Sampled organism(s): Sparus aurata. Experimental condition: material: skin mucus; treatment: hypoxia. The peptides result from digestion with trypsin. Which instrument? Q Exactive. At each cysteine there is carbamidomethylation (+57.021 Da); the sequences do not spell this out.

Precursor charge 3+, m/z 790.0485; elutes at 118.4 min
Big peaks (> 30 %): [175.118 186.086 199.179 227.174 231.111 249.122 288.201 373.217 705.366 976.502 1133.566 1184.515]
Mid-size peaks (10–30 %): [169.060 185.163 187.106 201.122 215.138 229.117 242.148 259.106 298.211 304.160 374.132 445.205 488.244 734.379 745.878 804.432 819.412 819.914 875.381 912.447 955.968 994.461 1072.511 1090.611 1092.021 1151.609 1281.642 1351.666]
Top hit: GQGGGTSWFGGGQSKPEFTVDLR
Certainty: highly likely
Other possibilities: none
Mods: none | Elemental formula: C104H154N30O34 | Calculated monoisotopic mass: 2367.1244 Da | Error: -0.3 ppm | Bonds covered: 8 of 22 | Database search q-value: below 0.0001 | Protein match: Rho GTPase activating protein 12a (LOC115573374, A0A671X3X5) | Residues: 549-571 | Organism: Sparus aurata | Measured neutral mass: 2367.124 Da
Matched peaks:
976.50,y8
288.20,y2
186.09,b2
175.12,y1
819.91,y15 2+ iso1
1092.02,y21 2+
745.88,y14 2+
169.06,b2-NH3
819.41,y15 2+
955.97,y17 2+
912.45,y16 2+